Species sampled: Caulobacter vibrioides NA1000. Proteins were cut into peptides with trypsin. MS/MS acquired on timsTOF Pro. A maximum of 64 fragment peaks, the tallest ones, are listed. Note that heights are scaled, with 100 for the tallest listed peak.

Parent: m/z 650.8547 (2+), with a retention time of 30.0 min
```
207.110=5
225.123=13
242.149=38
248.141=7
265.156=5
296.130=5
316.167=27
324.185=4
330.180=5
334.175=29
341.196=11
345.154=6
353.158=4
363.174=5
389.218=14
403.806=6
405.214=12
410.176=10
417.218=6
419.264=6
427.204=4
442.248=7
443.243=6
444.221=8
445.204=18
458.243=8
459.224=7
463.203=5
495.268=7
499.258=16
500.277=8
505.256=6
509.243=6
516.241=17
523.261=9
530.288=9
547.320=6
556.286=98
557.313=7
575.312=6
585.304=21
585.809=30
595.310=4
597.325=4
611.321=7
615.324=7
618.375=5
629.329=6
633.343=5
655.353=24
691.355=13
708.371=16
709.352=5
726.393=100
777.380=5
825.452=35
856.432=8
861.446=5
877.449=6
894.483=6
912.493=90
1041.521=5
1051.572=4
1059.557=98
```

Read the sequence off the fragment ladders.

The 2+ precursor ion, m/z 650.8547, has neutral mass 1299.695 Da.

y ladder (C-terminus first), start = water + proton (19.018):
y? 341.196: +322.178 = a gap of unknown composition
y? 442.248: +101.052 = T
y? 499.258: +57.010 = G
y? 556.286: +57.028 = G
y? 655.353: +99.067 = V
y? 726.393: +71.040 = A
y? 825.452: +99.059 = V
y? 912.493: +87.041 = S
y? 1059.557: +147.064 = F
Beyond the last y ion, up to the whole peptide (MH+): 241.15 = a gap (could be L/I + Q, in either order)

b series read N-terminus first; origin at a proton (1.007):
b2 242.149: +241.142 = a gap (could be L/I + Q, in either order)
b3 389.218: +147.069 = F
b? 575.312: +186.094 = a gap (could be W, or S + V, in either order)

What the steps support is [241.142]FSVAVGGT[322.178]; they leave the rest open.

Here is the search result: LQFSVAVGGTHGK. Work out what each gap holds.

- LQ: calculated 241.143, observed 241.142
- HGK: calculated 322.175, observed 322.178
Whole peptide: calculated 1299.694 Da, measured 1299.695.

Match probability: 99%
Peak annotations: b2-NH3 225.123, b2 242.149, internal-FSV-H2O 316.167, internal-FSV 334.175, y3 341.196, internal-GGTH 353.158, b3 389.218, internal-FSVA 405.214, y4 442.248, b4-H2O 458.243, b4-NH3 459.224, y5 499.258, y11^2 530.288, y6 556.286, b5-H2O 557.313, b5 575.312, y12-H2O^2 585.304, y12-NH3^2 585.809, b6-NH3 629.329, y7 655.353, y8-H2O 708.371, y8-NH3 709.352, y8 726.393, y9 825.452, y10-H2O 894.483, y10 912.493, y11 1059.557